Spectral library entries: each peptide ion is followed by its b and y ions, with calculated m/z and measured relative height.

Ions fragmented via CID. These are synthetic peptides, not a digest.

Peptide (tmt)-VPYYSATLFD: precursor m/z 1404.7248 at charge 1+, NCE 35
589.355  110 b3
752.418  260 b4
839.450  230 b5
910.487  300 b6
1011.535  650 b7
1076.494  220 y9
1124.619  820 b8
1271.687  1000 b9

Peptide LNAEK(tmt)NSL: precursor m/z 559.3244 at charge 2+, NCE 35
219.134  50 y2
228.134  140 b2
299.171  110 b3
333.177  80 y3
393.240  80 b5++
410.242  50 y5++
428.214  300 b4
445.761  280 y6++
450.261  170 b6++
493.777  1000 b7++
502.782  610 y7++
690.435  230 y4
785.472  220 b5
819.477  200 y5
890.514  240 y6
899.515  50 b6
986.547  20 b7
1004.557  10 y7

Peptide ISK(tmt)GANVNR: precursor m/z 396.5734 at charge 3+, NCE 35
175.119  80 y1
201.123  150 b2
251.640  20 y4++
279.694  40 b3++
287.159  80 y5++
289.162  100 y2
308.205  50 b4++
315.670  50 y6++
343.724  250 b5++
388.230  250 y3
450.279  30 b7++
494.298  870 y7++
502.273  680 y4
507.301  120 b8++
537.815  1000 y8++
558.381  50 b3
573.310  230 y5
630.332  190 y6

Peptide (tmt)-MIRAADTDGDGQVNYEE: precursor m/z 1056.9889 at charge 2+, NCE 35
552.289  140 b8++
554.209  80 y4
580.800  20 b9++
630.396  40 b3
638.314  200 b10++
653.278  40 y5
701.433  20 b4
730.854  140 b12++
772.470  120 b5
780.388  140 b13++
781.336  40 y6
820.345  80 y15++
837.409  300 b14++
838.358  200 y7
876.887  160 y16++
887.497  580 b6
918.941  360 b15++
953.385  40 y8
983.462  900 b16++
988.545  100 b7
1010.406  300 y9
1103.572  1000 b8
1125.433  20 y10
1160.593  60 b9
1226.481  140 y11
1275.620  540 b10
1332.641  40 b11
1460.700  40 b12
1559.769  60 b13
1673.811  20 b14

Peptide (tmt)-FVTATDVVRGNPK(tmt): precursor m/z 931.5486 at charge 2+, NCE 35
376.276  410 y1
377.239  80 b1
473.328  70 y2
476.307  30 b2
499.819  20 y7++
557.333  10 y8++
577.355  20 b3
587.371  30 y3
643.375  50 y10++
644.393  50 y4
648.392  30 b4
693.899  20 y11++
695.388  20 b11++
743.433  80 y12++
749.440  30 b5
800.494  50 y5
864.466  100 b6
899.562  1000 y6
963.535  20 b7
998.631  60 y7
1062.603  10 b8
1113.658  30 y8
1214.705  40 y9
1218.704  20 b9
1275.726  20 b10
1285.743  20 y10
1386.790  40 y11
1389.769  50 b11
1485.859  50 y12
1486.822  70 b12

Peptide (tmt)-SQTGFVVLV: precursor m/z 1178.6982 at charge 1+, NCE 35
445.261  30 b2
546.308  50 b3
603.330  80 b4
750.398  390 b5
849.467  740 b6
948.535  1000 b7
1061.619  850 b8

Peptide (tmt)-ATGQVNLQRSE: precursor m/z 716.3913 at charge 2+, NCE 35
235.092  30 y2
301.207  240 b1
391.194  100 y3
402.255  140 b2
459.276  100 b3
519.252  110 y4
587.335  500 b4
599.349  1000 b9++
632.336  120 y5
642.865  290 b10++
686.403  450 b5
746.379  250 y6
800.446  490 b6
845.448  170 y7
913.530  370 b7
973.506  70 y8
1030.528  320 y9
1041.589  260 b8
1131.575  510 y10

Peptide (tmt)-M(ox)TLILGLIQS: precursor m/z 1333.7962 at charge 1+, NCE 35
478.253  20 b2
591.337  120 b3
704.421  320 b4
817.505  390 b5
874.527  310 b6
957.598  10 y9
987.611  820 b7
1100.695  1000 b8
1228.754  670 b9

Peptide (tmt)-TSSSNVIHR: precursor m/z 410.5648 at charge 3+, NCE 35
156.593  20 y2++
175.119  200 y1
213.135  50 y3++
262.669  40 y4++
312.178  300 y2
319.690  50 y5++
331.218  70 b1
363.206  60 y6++
418.250  20 b2
425.262  1000 y3
450.238  30 y8++
505.282  60 b3
524.330  100 y4
528.288  250 b8++
592.314  30 b4
638.373  30 y5
706.357  40 b5
805.425  30 b6

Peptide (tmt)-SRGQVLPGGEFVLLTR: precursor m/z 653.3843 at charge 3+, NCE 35
237.155  20 b2++
265.666  30 b3++
276.167  40 y2
301.205  30 y5++
317.202  10 b1
329.695  170 b4++
379.230  380 b5++
389.251  90 y3
435.772  1000 b6++
467.771  20 y8++
473.303  110 b2
484.298  130 b7++
496.282  20 y9++
502.335  210 y4
512.809  90 b8++
530.325  60 b3
541.319  110 b9++
544.809  500 y10++
601.403  310 y5
605.841  390 b10++
658.383  50 b4
679.375  360 b11++
714.914  80 y13++
728.909  320 b12++
743.425  30 y14++
748.472  280 y6
757.452  220 b5
785.451  640 b13++
821.475  30 y15++
841.993  110 b14++
870.536  550 b6
877.514  80 y7
892.517  180 b15++
934.536  160 y8
991.557  280 y9
1024.610  10 b8
1088.610  930 y10
1201.694  60 y11
1210.674  30 b10
1300.762  10 y12
1485.842  10 y14